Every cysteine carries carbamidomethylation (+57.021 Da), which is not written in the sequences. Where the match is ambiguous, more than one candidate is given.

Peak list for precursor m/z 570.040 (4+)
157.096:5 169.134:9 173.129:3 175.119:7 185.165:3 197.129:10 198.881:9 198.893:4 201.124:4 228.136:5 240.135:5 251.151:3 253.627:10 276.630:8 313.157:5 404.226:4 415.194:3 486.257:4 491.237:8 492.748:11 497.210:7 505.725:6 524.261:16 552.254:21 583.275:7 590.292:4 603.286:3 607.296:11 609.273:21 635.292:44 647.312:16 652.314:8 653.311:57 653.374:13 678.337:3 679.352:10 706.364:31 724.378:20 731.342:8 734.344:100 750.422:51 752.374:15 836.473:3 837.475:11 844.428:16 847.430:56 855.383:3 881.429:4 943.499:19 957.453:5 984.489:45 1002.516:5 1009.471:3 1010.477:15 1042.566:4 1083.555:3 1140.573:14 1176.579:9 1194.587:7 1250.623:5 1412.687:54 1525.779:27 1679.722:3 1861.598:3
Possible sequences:
* EREHTVIGSQGVHLSGGETQR | firm, 99%
Modifications: none | Chemical formula: C93H153N33O34 | Explained intensity: 58% | Bond coverage: 14 of 20 | Residues the ladder does not order: E1-E3, T5-V6, S9-Q10, G17-E18, T19-Q20
Explained peaks: internal GV = 157.096, internal TV-CO = 173.129, y1 = 175.119, internal TV = 201.124, internal HL = 251.151, b4 2+ = 276.630, y3 = 404.226, b3 = 415.194, y9 2+ = 492.748, a4 = 524.261, b4 = 552.254, y5 = 590.292, b5-H2O = 635.292, y6 = 647.312, y13 2+ = 678.337, a6 = 724.378, y7 = 734.344, b6 = 752.374, b16 2+ = 844.428, y8 = 847.430, y9 = 984.489, y10 = 1083.555, y11 = 1140.573, b11-H2O = 1176.579, b11 = 1194.587, y12-H2O = 1250.623, y14 = 1412.687, y15 = 1525.779

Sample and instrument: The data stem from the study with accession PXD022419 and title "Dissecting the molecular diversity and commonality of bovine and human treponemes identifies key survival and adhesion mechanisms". Recorded for this sample: organism: Treponema phagedenis; material: cell pellet. Enzymatic digestion was performed using trypsin. Mass spectrometer: Q Exactive.